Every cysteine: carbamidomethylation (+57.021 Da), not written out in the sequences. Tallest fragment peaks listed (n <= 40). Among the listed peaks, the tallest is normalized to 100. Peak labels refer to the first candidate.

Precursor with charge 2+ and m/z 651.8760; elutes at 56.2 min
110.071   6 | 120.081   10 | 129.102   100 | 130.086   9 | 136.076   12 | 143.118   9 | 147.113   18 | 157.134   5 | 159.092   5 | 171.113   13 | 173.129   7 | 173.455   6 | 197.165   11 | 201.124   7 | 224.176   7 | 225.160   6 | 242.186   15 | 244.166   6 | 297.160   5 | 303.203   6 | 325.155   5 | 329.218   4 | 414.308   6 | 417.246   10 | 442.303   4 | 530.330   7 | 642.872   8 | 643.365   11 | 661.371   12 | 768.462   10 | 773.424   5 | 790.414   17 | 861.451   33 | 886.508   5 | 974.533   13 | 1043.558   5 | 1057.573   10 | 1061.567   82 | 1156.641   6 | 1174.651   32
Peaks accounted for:
147.113: y1+ +K
303.203: y3+ +GV
417.246: y4+ +N
530.330: y5+ +L
661.371: y6+ +M
790.414: y7+ +E
861.451: y8+ +A
974.533: y9+ +L
1061.567: y10+ +S
1174.651: y11+ +L
242.186: b2+ +KL
329.218: b3+ +S
442.303: b4+ +L
773.424: b7+ +AEM
886.508: b8+ +L
1057.573: b10+ +NG
1156.641: b11+ +V
129.102: y1-H2O+
130.086: y1-NH3+
1043.558: y10-H2O+
224.176: b2-H2O+
225.160: b2-NH3+
414.308: a4+
642.872: prec-H2O++
643.365: prec-NH3++
173.129: LS-CO internal
201.124: LS internal
Possible peptides:
1. KLSLAEMLNGVK: 99%
Monoisotopic mass: 1301.7377 Da
Error: -0.2 ppm
Matched intensity: 81%
Cleavages seen: 11 of 11
Taxon: Sulfurospirillum multivorans
Order not shown by the fragments: none

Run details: The study's record names Sulfurospirillum multivorans and Sulfurospirillum cavolei NBRC 109482. Sample details: material: cells; extract: crude extract, short SDS gel cleanup. enzyme=trypsin. Fragment spectra were generated by HCD and measured on Orbitrap Fusion.